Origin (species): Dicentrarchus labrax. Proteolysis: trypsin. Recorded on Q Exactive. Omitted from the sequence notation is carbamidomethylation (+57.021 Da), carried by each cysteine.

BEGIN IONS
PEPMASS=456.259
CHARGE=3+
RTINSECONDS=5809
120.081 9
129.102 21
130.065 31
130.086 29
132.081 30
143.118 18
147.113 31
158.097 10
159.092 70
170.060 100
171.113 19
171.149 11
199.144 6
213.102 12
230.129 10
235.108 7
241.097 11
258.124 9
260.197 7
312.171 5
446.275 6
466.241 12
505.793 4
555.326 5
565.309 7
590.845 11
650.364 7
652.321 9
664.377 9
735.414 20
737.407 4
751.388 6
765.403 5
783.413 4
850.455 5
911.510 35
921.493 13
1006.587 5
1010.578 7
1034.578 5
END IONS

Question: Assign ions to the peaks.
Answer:
147.113 → y1+ +K
260.197 → y2+ +L
446.275 → y3+ +W
911.510 → y7+
1010.578 → y8+ +V
505.793 → y8++
555.326 → y9++ +V
590.845 → y10++ +A
258.124 → b2+ +WA
921.493 → b8+
129.102 → y1-H2O+
130.086 → y1-NH3+
230.129 → a2+
466.241 → internal PRPD
652.321 → internal PRPDW
765.403 → internal PRPDWL
159.092 → immonium W

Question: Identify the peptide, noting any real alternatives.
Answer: WAVVPRPDWLK
ID confidence: very high

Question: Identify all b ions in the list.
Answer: b2 and b8.

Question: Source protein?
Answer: Dipeptidyl peptidase 2 (dpp7, A0A8C4DQM6), residues 397 to 407.

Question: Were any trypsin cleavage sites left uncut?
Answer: No missed sites.